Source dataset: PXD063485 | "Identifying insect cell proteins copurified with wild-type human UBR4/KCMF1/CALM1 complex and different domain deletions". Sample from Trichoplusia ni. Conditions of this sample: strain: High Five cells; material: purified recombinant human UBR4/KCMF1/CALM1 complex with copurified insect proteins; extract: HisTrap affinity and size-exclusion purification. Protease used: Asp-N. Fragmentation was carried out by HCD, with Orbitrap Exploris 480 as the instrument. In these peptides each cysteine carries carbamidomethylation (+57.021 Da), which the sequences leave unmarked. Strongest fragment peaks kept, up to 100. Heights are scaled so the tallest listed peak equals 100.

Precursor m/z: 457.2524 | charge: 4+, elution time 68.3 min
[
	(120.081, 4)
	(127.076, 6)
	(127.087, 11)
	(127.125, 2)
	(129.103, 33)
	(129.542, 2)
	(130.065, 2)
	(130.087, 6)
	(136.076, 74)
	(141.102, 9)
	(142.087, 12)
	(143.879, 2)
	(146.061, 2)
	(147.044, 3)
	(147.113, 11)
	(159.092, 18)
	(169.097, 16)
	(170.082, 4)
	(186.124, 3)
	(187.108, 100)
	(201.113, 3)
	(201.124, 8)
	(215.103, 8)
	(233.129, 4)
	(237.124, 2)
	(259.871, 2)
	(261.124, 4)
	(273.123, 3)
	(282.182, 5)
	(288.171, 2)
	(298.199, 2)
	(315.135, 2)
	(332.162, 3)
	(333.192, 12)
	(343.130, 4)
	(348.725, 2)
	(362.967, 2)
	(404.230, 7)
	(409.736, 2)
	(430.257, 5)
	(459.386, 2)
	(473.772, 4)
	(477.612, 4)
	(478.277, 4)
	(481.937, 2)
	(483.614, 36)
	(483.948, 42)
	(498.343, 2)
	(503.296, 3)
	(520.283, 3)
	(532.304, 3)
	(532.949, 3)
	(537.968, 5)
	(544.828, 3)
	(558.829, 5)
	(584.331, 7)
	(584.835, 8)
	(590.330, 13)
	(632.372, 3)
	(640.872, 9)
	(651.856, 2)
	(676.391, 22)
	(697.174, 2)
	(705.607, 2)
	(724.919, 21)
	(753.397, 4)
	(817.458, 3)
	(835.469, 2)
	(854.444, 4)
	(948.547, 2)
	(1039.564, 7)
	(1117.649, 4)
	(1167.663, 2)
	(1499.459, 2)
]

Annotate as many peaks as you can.
  147.113 y1
  333.192 y2
  404.230 y3
  503.296 y4
  590.330 y5
  753.397 y6
  854.444 y7
  1039.564 y9
  520.283 y9^2+
  1167.663 y10
  584.331 y10^2+
  640.872 y11^2+
  676.391 y12^2+
  724.919 y13^2+
  483.614 y13^3+
  537.968 y14^3+
  215.103 b2
  129.103 y1-18
  130.087 y1-17
  187.108 a2
  141.102 internal PA-28
  169.097 internal PA
  186.124 internal KG
  233.129 internal YP-28
  261.124 internal YP
  282.182 internal PAL
  332.162 internal YPA
  136.076 Imm-Y
  159.092 Imm-W
  483.948 y13^3+ 13C
  584.835 y10^2+ 13C

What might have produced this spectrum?
DVYPALKGKTYSVAWK 0.99

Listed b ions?
b2.

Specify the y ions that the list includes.
y1, y2, y3, y4, y5, y6, y7, y9, y10, y11, y12, y13 and y14.